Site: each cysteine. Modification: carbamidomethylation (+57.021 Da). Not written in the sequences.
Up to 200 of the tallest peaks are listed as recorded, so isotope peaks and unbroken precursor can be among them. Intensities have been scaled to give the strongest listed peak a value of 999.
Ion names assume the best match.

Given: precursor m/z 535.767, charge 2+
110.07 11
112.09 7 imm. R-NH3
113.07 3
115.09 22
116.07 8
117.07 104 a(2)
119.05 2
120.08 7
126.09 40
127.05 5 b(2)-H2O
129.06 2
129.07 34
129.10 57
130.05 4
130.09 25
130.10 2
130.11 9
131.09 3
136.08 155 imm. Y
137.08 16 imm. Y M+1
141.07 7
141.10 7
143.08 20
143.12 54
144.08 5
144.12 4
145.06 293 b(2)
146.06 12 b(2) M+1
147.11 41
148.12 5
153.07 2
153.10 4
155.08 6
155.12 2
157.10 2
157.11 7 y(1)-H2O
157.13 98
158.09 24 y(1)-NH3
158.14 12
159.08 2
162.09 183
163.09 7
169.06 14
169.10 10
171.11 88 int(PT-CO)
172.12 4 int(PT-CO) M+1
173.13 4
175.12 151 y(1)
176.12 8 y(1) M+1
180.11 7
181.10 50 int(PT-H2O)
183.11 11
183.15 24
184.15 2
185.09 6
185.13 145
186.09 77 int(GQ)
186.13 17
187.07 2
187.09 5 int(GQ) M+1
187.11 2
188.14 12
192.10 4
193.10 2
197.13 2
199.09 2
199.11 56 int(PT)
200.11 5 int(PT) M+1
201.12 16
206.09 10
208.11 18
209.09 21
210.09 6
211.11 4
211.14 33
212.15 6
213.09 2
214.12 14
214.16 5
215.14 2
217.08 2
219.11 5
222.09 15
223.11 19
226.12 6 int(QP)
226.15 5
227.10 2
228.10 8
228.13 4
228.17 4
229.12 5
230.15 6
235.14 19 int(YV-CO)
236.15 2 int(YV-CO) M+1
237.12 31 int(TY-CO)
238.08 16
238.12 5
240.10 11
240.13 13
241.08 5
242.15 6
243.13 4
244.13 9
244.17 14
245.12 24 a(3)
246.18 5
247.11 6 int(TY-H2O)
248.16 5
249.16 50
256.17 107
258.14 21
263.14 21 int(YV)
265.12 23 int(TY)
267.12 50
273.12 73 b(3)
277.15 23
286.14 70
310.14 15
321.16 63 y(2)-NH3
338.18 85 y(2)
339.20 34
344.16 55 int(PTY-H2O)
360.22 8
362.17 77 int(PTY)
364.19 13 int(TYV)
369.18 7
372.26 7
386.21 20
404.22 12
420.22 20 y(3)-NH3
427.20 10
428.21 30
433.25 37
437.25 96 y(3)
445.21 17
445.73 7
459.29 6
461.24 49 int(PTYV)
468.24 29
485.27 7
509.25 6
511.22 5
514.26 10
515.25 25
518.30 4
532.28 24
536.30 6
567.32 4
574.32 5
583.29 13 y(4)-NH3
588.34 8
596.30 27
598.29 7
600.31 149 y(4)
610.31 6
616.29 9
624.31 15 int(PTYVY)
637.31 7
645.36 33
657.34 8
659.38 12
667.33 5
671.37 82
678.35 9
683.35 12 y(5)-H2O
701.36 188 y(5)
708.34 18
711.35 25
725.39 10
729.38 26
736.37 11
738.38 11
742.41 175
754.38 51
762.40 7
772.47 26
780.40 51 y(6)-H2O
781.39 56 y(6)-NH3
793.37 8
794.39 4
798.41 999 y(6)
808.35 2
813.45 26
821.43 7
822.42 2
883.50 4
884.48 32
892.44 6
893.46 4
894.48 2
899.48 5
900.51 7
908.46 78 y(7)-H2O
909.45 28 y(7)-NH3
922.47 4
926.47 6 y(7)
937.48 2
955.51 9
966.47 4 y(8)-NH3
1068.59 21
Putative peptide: SGQPTYVYR
Estimated probability: 99%
Could also be: none
Mods: none
Chemical formula: C48H71N13O15
Theoretical neutral mass: 1069.5193 Da
Explained intensity: 56%
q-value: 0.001
Precursor neutral mass: 1069.519 Da

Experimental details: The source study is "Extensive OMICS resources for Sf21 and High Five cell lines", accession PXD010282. Organisms in this study: Spodoptera frugiperda and Trichoplusia ni. The sample: strain: Sf21; material: cells; extract: tryptic peptides, high pH reversed-phase prefractionated; method: MaxQuant Andromeda peak list, HCD FTMS. Digest: trypsin. Where isotope peaks gave a fragment's charge, it was converted to its singly charged m/z.